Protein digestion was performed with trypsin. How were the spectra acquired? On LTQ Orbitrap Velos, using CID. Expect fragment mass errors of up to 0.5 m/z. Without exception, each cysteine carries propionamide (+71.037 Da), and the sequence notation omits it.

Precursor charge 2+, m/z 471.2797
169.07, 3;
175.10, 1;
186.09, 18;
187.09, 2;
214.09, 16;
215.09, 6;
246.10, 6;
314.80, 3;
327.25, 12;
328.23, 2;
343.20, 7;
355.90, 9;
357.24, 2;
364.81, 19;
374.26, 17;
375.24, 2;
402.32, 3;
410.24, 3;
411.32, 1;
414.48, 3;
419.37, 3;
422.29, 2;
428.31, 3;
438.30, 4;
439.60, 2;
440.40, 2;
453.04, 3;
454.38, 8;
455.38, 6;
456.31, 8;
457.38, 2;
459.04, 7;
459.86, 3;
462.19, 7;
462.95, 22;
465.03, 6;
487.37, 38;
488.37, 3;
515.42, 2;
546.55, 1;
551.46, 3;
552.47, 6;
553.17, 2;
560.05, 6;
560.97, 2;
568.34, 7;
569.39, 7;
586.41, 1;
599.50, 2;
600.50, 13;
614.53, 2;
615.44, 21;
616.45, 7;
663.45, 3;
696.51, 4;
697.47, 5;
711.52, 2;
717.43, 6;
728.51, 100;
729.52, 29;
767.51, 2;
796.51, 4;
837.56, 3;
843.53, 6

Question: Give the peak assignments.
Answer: y2 246.10, y3 374.26, y4 487.37, y5 615.44, y6 728.51, y6++ 364.81, b2 214.09, b3 327.25, b5 568.34, b6 696.51, b7 767.51, y6-NH3 711.52, b4-NH3 438.30, b5-NH3 551.46, a2 186.09, y3 M+1 375.24, y4 M+1 488.37, y5 M+1 616.45, y6 M+1 729.52

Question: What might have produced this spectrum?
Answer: NVLQLQAR 0.99

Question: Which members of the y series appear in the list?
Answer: y2, y3, y4, y5 and y6.